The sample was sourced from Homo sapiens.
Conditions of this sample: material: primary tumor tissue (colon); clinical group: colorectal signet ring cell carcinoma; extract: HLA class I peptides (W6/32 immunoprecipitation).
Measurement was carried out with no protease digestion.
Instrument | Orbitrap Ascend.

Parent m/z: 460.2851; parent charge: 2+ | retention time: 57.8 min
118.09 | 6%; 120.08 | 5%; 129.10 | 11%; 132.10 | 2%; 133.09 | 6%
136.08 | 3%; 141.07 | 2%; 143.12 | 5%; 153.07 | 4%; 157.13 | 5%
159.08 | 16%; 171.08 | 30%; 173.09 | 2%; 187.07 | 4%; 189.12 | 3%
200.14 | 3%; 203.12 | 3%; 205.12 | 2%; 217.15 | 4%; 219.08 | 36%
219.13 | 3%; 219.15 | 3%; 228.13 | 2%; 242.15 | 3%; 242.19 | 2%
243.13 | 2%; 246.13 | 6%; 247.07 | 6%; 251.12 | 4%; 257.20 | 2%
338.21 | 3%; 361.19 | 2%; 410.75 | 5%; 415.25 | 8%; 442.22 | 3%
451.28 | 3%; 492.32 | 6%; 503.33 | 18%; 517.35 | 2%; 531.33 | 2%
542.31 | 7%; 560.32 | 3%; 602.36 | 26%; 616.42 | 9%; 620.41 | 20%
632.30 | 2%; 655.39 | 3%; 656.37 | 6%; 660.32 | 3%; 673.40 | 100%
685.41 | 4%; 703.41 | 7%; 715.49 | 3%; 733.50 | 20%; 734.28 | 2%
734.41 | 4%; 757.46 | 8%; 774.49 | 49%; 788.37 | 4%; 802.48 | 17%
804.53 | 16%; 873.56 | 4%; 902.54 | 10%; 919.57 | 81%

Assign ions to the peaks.
118.09: y1 +V, 217.15: y2 +V, 492.32: y4 +KF, 620.41: y5 +K, 733.50: y6 +I, 804.53: y7 +A, 187.07: b2 +DA, 703.41: b6, 802.48: b7 +V, 685.41: b6-H2O, 159.08: a2, 774.49: a7, 451.28: precursor-H2O^2+, 919.57: precursor, 120.08: imm F

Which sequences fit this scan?
DAIKKFVV
Chance of being right: 99%
Another precursor seems to contribute: DMASRVQL (2+), giving 132.10: y1, 247.07: b2, 602.36: y5, 660.32: b6, 673.40: y6, 788.37: b7